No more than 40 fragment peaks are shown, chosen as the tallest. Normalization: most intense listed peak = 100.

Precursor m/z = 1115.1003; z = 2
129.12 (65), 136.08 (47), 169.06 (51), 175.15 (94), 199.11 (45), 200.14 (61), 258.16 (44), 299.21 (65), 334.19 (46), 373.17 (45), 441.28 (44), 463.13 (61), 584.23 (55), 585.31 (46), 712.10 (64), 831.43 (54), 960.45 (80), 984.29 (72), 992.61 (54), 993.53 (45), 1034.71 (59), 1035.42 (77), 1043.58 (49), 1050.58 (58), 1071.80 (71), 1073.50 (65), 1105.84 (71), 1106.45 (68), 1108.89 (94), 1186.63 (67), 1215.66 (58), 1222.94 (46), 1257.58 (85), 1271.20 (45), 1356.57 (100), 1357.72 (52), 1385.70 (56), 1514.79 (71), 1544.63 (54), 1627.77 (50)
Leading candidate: MLQQTIEQALLEQGRITEK (very strong, 99%)
Modifications: none
Mass error: +1.2 ppm
Explained intensity: 33%
Measured neutral mass: 2228.186 Da
Stretches of unproven order: M1-Q3, Q4-T5, Q13-K19
Fragment annotation:
129.12  y1-H2O
373.17  b3
584.23  b5-H2O
831.43  y7
960.45  y8
1043.58  b9
1073.50  y9
1105.84  precursor-H2O++
1186.63  y10
1257.58  y11
1385.70  y12
1514.79  y13
1627.77  y14

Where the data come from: The enzyme used for digestion was trypsin. Fragmentation by HCD; spectra measured on Orbitrap Fusion. Fragments were measured at unit resolution, so match them within 0.5 m/z.